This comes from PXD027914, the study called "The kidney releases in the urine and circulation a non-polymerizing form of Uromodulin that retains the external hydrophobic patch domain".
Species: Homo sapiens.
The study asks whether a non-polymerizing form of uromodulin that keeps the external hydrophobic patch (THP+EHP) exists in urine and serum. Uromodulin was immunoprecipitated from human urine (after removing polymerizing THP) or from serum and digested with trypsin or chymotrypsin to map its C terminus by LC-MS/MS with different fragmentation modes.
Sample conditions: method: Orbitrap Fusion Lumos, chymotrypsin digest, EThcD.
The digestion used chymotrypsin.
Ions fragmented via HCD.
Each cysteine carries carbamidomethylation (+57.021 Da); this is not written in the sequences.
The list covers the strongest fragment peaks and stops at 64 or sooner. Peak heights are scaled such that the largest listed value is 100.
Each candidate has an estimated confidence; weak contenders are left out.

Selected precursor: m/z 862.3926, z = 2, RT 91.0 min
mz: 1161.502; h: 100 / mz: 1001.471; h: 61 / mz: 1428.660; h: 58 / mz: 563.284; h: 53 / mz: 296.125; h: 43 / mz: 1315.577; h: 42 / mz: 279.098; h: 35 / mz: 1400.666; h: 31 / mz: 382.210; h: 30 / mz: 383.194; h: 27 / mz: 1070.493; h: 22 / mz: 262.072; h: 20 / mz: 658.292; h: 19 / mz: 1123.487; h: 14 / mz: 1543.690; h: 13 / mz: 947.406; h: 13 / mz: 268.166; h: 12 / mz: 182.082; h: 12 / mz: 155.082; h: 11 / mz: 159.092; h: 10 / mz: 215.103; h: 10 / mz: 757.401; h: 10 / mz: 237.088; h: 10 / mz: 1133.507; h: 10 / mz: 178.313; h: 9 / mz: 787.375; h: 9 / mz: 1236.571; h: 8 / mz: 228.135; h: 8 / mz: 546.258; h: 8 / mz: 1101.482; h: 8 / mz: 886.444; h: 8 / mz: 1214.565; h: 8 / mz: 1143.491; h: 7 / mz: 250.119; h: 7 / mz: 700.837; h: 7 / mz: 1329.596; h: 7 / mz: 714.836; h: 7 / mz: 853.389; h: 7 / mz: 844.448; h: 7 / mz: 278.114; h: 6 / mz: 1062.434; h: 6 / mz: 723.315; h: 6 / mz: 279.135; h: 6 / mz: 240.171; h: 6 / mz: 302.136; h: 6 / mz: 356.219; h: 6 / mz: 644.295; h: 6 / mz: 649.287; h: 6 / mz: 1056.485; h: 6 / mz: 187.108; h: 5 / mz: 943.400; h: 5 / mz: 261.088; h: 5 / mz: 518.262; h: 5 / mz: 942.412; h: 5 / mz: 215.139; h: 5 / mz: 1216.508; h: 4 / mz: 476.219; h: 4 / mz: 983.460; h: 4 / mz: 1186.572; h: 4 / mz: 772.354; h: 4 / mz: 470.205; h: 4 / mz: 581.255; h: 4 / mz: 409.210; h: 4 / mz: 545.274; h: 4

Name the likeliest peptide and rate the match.
VDSWLREDCPGLNY [99%]

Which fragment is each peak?
182.082 (y1) | 296.125 (y2) | 409.210 (y3) | 563.284 (y5) | 723.315 (y6) | 1123.487 (y9) | 1236.571 (y10) | 215.103 (b2) | 302.136 (b3) | 757.401 (b6) | 886.444 (b7) | 1001.471 (b8) | 1161.502 (b9) | 581.255 (b9 2+) | 1315.577 (b11) | 658.292 (b11 2+) | 1428.660 (b12) | 714.836 (b12 2+) | 278.114 (y2-H2O) | 279.098 (y2-NH3) | 546.258 (y5-NH3) | 470.205 (b4-H2O) | 983.460 (b8-H2O) | 1143.491 (b9-H2O) | 649.287 (b11-H2O 2+) | 187.108 (a2) | 1133.507 (a9) | 1400.666 (a12) | 853.389 (parent-H2O 2+) | 155.082 (internal PG) | 228.135 (internal LN) | 268.166 (internal PGL) | 382.210 (internal PGLN) | 159.092 (imm W)

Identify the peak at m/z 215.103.
Ion: b2. m/z: 215.103. Corresponds to the first 2 residues (VD), charge 1+.

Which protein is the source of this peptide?
Nicotinate-nucleotide pyrophosphorylase [carboxylating] (QPRT, Q15274), residues 19 to 32.

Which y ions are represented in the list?
y1, y2, y3, y5, y6, y9 and y10.

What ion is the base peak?
m/z 1161.502 represents b9, namely the first 9 residues (VDSWLREDC), charge 1+.